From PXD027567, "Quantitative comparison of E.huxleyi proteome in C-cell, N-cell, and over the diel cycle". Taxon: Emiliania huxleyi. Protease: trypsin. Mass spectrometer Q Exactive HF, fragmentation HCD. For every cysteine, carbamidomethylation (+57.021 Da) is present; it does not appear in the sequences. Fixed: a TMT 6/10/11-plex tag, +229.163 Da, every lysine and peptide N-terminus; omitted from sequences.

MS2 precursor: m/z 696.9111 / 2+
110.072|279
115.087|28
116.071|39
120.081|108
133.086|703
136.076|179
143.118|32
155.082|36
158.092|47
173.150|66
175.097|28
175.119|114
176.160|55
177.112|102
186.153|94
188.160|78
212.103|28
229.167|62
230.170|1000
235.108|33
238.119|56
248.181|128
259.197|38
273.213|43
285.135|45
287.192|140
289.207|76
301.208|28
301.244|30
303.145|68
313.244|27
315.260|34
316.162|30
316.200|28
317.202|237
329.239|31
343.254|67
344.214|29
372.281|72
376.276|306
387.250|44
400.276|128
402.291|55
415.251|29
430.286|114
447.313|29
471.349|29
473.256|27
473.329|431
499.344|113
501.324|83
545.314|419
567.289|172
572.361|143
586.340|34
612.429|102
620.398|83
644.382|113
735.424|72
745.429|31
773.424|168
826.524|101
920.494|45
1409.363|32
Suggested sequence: SIDVEFPK, 0.99
Mods: only the fixed ones | Share of listed intensity explained: 44% | Cleavages seen: 7 of 7 | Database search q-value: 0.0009 | Neutral mass: 1391.808 Da | Residues whose order the peaks leave open: none
Ions assigned:
376.28	y1
473.33	y2
620.40	y3
317.20	b1
430.29	b2
545.31	b3
644.38	b4
773.42	b5
920.49	b6
289.21	a1
402.29	a2
745.43	a5
120.08	imm. F
230.17	whole tag